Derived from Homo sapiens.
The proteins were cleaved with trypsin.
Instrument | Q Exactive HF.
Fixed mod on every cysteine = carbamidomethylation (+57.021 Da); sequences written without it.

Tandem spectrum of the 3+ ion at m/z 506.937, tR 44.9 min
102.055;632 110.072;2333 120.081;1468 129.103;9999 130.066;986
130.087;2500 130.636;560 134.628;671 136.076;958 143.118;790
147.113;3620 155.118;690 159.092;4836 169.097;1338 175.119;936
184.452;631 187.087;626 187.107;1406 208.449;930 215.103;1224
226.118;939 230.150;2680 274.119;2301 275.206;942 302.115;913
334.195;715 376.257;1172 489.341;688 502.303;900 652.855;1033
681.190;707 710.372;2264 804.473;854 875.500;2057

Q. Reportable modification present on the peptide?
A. No modification to report.

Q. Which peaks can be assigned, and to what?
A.
  102.055 immonium E
  129.103 y_1-H2O
  130.087 y_1-NH3
  147.113 y_1
  159.092 immonium W
  187.107 a_2
  215.103 b_2
  230.150 internal TK
  274.119 internal DW-CO
  275.206 y_2
  302.115 internal DW
  376.257 y_3
  489.341 y_4
  502.303 y_8^2+
  652.855 y_10^2+
  710.372 y_11^2+
  875.500 y_7

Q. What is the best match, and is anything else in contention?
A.
- VDWDKAWEITKK (prob. 0.99)